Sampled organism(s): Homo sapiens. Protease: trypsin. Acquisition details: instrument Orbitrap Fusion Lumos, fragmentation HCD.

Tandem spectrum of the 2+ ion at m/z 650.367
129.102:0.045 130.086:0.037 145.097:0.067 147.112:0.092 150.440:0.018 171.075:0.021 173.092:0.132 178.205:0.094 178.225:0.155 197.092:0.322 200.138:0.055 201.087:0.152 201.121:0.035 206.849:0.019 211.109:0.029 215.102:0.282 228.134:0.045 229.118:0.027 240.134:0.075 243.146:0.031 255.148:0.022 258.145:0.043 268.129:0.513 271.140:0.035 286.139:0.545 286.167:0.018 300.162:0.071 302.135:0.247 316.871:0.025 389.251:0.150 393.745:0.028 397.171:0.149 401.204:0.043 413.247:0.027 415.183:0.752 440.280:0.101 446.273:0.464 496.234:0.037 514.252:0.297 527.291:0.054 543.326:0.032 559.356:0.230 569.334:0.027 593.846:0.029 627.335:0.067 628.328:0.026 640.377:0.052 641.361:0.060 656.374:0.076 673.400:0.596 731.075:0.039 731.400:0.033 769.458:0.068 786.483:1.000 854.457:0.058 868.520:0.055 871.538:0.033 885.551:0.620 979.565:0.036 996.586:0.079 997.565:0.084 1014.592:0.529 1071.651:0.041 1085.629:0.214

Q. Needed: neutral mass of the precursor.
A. Mass (neutral) 1298.719 Da, computed as (m/z − 1.00728) × 2.

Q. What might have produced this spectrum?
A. (ac)-ATAEVLNIGK(gg)K (confidence 99%)

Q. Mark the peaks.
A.
m/z 129.102: y1-H2O+
m/z 130.086: y1-NH3+
m/z 145.097: int(TA-CO)
m/z 147.112: y1+
m/z 173.092: int(TA)
m/z 197.092: b2-H2O+
m/z 200.138: int(LN-CO)
m/z 201.087: int(AE)
m/z 201.121: int(EV-CO)
m/z 211.109: int(EV-H2O)
m/z 215.102: b2+
m/z 228.134: int(LN)
m/z 229.118: int(EV)
m/z 258.145: a3+
m/z 268.129: b3-H2O+
m/z 286.139: b3+
m/z 302.135: int(TAE)
m/z 389.251: y2+
m/z 393.745: y6++
m/z 397.171: b4-H2O+
m/z 401.204: int(TAEV)
m/z 413.247: int(IGK(gg))
m/z 415.183: b4+
m/z 446.273: y3+
m/z 514.252: b5+
m/z 527.291: int(NIGK(gg))
m/z 559.356: y4+
m/z 593.846: y10++
m/z 627.335: b6+
m/z 641.361: parent-H2O++
m/z 656.374: y5-NH3+
m/z 673.400: y5+
m/z 769.458: y6-NH3+
m/z 786.483: y6+
m/z 854.457: b8+
m/z 868.520: y7-NH3+
m/z 885.551: y7+
m/z 996.586: y8-H2O+
m/z 997.565: y8-NH3+
m/z 1014.592: y8+
m/z 1085.629: y9+

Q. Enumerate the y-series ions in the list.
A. y1, y2, y3, y4, y5, y6, y7, y8, y9 and y10.

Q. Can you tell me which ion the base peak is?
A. What appears at m/z 786.483 is y6+, namely the last 6 residues (LNIGKK), charge 1+.

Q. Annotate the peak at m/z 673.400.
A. The ion y5+ gives the peak at m/z 673.400; it corresponds to the last 5 residues (NIGKK), charge 1+.